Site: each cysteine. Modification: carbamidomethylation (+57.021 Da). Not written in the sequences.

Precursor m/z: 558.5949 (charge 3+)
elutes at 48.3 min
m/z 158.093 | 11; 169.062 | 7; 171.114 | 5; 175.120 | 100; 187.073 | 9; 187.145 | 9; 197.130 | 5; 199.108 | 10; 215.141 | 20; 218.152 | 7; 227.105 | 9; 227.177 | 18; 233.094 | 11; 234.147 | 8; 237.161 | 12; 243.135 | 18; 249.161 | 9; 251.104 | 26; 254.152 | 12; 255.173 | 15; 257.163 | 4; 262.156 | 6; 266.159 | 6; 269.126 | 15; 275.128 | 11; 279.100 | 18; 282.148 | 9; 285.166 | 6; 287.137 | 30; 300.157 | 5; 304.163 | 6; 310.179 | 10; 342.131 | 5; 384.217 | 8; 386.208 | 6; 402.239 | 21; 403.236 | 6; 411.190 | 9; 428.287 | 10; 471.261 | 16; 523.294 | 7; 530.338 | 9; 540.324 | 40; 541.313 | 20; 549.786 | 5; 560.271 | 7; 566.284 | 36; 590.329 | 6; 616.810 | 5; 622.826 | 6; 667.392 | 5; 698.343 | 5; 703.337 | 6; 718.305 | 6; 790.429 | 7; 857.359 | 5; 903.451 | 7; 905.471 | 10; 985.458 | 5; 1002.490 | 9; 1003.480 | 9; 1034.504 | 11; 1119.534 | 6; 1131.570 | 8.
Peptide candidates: {"YDYLCEYHKPASK": 0.99}
Chemical formula: C76H108N18O23S
Theoretical neutral mass: 1672.7555 Da
Precursor mass error: +4.4 ppm
Share of listed intensity explained: 14%
Backbone bonds with an ion: 7 of 12
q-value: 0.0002
Measured neutral mass: 1672.763 Da
Ion assignments: y2 (234.15), a2 (251.10), b2 (279.10), y4 (402.24), y5 (530.34), y9^2 (560.27), y10^2 (616.81), y6 (667.39), y11^2 (698.34), y9 (1119.53)

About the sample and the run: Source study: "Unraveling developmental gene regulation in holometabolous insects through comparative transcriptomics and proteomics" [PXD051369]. The sample was obtained from Bombyx mori. Recorded for this sample: material: whole animal; time: egg, freshly laid (white); stage: egg. Proteolytic enzyme: trypsin. Instrument used: Orbitrap Exploris 480. Fragmentation used: HCD.